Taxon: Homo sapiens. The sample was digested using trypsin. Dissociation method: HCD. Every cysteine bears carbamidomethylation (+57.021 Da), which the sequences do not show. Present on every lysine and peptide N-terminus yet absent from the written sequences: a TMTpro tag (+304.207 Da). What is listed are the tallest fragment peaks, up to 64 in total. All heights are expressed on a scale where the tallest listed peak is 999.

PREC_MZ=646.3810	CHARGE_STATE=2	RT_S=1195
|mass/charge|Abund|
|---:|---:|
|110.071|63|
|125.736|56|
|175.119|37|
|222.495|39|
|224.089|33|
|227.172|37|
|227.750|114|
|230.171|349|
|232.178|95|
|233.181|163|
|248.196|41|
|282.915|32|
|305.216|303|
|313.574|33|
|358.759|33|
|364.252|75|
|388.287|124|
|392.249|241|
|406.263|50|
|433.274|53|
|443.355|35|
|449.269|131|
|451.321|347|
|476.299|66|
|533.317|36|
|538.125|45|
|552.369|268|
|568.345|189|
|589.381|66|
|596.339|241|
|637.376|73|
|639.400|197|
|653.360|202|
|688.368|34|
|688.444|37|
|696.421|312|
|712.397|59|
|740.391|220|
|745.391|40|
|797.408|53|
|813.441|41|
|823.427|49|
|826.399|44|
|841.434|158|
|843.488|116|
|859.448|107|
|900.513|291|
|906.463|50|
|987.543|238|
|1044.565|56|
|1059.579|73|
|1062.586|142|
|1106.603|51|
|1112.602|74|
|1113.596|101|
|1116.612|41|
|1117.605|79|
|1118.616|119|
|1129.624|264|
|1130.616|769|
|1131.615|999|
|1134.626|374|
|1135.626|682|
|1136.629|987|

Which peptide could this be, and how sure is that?
1) SGFGSTK | 0.99

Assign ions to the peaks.
whole tag at 305.216; a1 at 364.252; b1 at 392.249; b2 at 449.269; y1 at 451.321; y2 at 552.369; a3 at 568.345; b3 at 596.339; p-H2O++ at 637.376; y3 at 639.400; b4 at 653.360; y4 at 696.421; a5 at 712.397; b5 at 740.391; a6 at 813.441; b6-H2O at 823.427; b6 at 841.434; y5 at 843.488; y6 at 900.513

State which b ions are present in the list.
b1, b2, b3, b4, b5 and b6.

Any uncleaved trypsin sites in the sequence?
No site was missed.